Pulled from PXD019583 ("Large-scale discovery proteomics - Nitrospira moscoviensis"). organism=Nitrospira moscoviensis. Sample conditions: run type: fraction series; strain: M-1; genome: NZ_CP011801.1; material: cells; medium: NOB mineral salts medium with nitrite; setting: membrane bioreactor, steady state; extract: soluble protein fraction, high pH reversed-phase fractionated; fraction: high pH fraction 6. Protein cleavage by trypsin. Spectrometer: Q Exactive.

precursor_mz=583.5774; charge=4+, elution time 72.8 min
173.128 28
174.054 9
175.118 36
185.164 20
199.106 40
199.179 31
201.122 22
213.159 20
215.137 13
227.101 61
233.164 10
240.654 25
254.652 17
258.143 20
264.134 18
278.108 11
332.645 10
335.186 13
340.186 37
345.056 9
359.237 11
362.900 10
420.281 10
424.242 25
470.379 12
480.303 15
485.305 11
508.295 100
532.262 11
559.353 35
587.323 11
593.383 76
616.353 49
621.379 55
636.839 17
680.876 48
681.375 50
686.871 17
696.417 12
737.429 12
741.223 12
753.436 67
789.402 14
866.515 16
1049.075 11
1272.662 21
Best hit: RLTHIPEIVEYNIGHSIIAR
Match probability: 99%
Modifications: none
Monoisotopic mass: 2330.2859 Da
Bonds covered: 10 of 19
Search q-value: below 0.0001
Neutral mass: 2330.280 Da
Stretches of unproven order: R1-H4, P6-E7, I8-V9, E10-N12, S16-I17, I18-A19
Labelled peaks:
175.118  y1
359.237  y3
559.353  y5
696.417  y6
753.436  y7
866.515  y8
1272.662  y11
636.839  y11++
508.295  b4
254.652  b4++
621.379  b5
424.242  b7++
480.303  a4
593.383  a5
340.186  int(IPE)